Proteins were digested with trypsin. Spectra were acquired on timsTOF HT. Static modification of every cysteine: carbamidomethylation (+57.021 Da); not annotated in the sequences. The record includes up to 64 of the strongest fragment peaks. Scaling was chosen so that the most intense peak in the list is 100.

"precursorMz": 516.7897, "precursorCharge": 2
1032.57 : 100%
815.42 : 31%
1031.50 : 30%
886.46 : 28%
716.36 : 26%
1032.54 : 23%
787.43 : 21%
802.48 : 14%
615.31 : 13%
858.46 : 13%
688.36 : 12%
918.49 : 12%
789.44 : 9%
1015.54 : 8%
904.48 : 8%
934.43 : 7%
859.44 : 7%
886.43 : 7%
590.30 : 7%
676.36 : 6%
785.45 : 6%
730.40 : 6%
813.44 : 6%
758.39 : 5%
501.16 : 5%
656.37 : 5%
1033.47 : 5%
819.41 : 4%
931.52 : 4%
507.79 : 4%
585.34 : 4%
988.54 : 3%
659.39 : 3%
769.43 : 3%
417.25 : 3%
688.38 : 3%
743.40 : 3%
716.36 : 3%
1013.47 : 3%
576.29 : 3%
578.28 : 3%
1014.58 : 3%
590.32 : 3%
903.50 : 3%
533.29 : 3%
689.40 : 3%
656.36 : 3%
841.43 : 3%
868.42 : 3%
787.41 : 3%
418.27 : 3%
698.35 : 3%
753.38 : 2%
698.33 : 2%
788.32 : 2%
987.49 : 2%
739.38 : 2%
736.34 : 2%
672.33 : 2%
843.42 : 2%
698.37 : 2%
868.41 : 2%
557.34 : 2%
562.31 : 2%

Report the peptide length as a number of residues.
9 residues in total.

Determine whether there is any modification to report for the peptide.
No, nothing to report.

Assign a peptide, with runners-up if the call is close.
{"TEIRDTVAK": 0.99}

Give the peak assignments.
ion	m/z
y5	533.29
y6	689.40
y7	802.48
y8	931.52
b5	615.31
b6	716.36
b7	815.42
b8	886.46
y7-NH3	785.45
b6-H2O	698.35
a6	688.36
a7	787.43
a8	858.46
p-H2O++	507.79
p	1032.57

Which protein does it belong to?
Acetyl-coenzyme A carboxylase carboxyl transferase subunit beta (accD, A0A3M7LE86), residues 267 to 275.

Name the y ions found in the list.
y5, y6, y7 and y8.